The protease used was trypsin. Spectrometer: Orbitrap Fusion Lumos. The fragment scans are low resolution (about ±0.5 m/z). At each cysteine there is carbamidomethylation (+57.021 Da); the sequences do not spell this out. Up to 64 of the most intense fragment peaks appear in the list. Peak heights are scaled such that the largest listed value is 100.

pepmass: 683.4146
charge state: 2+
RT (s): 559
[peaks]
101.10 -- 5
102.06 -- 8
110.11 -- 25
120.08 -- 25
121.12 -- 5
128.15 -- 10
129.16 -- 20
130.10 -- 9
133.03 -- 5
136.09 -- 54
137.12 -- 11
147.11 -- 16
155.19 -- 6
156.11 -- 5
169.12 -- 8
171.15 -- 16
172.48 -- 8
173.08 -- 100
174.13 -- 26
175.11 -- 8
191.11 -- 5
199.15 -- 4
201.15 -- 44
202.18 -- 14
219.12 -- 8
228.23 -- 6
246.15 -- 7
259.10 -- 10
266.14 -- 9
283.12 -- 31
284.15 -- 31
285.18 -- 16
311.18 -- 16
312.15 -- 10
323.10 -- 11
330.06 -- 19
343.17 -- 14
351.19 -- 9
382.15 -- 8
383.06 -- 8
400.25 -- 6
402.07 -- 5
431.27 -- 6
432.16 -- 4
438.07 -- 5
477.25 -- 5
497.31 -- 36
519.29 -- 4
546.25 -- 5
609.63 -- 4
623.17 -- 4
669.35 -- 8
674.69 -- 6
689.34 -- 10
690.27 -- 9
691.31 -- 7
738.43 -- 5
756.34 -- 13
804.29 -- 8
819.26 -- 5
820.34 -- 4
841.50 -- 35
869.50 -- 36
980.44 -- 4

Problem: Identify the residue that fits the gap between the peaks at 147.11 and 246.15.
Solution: Spacing 99.04 -> valine (V), residue mass 99.07.

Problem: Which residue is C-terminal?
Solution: Lysine [K].

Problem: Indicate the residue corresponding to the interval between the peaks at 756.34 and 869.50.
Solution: That is a gap of 113.16, so it matches leucine or isoleucine (L/I) (residue mass 113.08).

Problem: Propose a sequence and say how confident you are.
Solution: RTGLGLASLPGPVK
Est. probability: 0.99
Other contenders: none

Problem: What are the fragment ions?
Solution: 147.11 [y1], 246.15 [y2], 343.17 [y3], 497.31 [y5], 669.35 [b7], 756.34 [b8], 869.50 [b9], 228.23 [y2-18], 382.15 [y4-18], 738.43 [b8-18], 129.16 [a1 or y1-18]

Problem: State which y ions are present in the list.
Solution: y1, y2, y3 and y5.

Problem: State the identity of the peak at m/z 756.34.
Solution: It is b8 at m/z 756.34: the first 8 residues (RTGLGLAS), charge 1+.